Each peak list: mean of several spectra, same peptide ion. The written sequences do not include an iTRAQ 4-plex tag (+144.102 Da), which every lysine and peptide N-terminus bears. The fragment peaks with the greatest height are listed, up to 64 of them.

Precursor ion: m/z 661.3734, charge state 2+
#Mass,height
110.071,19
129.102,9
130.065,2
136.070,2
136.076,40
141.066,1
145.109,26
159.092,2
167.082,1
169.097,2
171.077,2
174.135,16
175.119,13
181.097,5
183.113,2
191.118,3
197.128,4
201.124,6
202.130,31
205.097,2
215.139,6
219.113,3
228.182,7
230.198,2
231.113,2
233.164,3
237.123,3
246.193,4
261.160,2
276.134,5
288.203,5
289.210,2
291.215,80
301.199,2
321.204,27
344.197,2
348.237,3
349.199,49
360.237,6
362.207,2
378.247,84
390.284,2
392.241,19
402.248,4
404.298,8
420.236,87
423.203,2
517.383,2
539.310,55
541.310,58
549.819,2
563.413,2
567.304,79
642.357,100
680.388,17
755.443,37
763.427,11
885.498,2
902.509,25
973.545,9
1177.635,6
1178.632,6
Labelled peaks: 291.215 y1 +K | 378.247 y2 +S | 541.310 y3 +Y | 642.357 y4 +T | 755.443 y5 +I | 902.509 y6 +F | 973.545 y7 +A | 202.130 b1 +G | 349.199 b2 +F | 420.236 b3 +A | 567.304 b4 +F | 680.388 b5 +I | 360.237 y2-18 | 763.427 b6-18 | 174.135 a1 | 321.204 a2 | 392.241 a3 | 539.310 a4 | 191.118 int FA-28 | 197.128 int IT-18 | 215.139 int IT | 219.113 int FA | 233.164 int FI-28 | 261.160 int FI | 344.197 int FIT-18 | 362.207 int FIT | 136.076 immonium Y | 145.109 intact tag
Assignment: GFAFITYSK [almost certain, 99%]
Chemical formula: C59[13C]6H96N12[15N]2O15
Share of listed intensity explained: 87%

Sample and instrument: The sample was sourced from Plasmodium falciparum. Fragmentation was done with HCD.